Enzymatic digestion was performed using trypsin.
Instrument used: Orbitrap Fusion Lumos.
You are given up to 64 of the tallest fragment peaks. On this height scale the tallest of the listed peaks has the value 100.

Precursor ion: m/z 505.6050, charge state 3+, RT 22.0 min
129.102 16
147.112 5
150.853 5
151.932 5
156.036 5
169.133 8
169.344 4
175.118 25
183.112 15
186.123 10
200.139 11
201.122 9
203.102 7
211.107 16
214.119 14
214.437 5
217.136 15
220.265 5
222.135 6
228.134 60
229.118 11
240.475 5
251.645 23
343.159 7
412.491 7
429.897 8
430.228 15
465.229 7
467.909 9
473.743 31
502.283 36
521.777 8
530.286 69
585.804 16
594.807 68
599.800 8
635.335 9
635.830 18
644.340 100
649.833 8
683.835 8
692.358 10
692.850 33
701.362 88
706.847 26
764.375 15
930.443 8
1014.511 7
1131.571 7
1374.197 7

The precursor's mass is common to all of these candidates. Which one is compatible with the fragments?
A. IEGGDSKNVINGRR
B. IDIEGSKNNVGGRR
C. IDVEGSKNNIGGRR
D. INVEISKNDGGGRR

Choice D, INVEISKNDGGGRR. Matches (b and y ions) = 4 for A, 3 for B, 3 for C and 10 for D.

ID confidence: 0.99
Ion assignments:
* 175.12 = y1
* 502.28 = y5
* 251.65 = y5++
* 430.23 = y8++
* 473.74 = y9++
* 530.29 = y10++
* 594.81 = y11++
* 644.34 = y12++
* 429.90 = y12+++
* 701.36 = y13++
* 467.91 = y13+++
* 228.13 = b2
* 465.23 = y9-NH3++
* 521.78 = y10-NH3++
* 585.80 = y11-H2O++
* 635.34 = y12-H2O++
* 635.83 = y12-NH3++
* 692.36 = y13-H2O++
* 692.85 = y13-NH3++
* 211.11 = b2-NH3
* 200.14 = a2
* 183.11 = internal IS-H2O
* 186.12 = internal NV-CO
* 201.12 = internal IS
* 214.12 = internal NV
* 229.12 = internal VE
* 343.16 = internal NVE